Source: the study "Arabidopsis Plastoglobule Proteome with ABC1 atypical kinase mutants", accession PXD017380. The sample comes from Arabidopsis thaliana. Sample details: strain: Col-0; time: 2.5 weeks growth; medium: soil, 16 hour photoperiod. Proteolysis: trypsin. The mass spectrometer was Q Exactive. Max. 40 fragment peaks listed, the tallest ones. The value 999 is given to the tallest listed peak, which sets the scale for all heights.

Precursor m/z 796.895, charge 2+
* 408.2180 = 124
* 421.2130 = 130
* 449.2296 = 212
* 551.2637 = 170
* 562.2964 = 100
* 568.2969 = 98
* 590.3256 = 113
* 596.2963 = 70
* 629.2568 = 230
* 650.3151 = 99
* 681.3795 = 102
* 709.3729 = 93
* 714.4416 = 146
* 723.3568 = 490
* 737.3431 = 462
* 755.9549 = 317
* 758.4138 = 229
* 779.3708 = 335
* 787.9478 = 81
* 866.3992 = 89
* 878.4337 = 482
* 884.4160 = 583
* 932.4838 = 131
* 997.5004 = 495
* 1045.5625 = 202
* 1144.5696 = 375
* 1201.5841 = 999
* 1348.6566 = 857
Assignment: FPFGFLFSNQSSSK (prob. 99%)
Modified residues: none; Theoretical neutral mass: 1591.7671 Da; Share of listed intensity explained: 62%; Precursor neutral mass: 1591.775 Da
Identified fragments:
568.30,a5
596.30,b5
650.32,y6
681.38,a6
709.37,b6
723.36,y13(2+)
737.34,y7
866.40,y8-H2O
884.42,y8
997.50,y9
1144.57,y10
1201.58,y11
1348.66,y12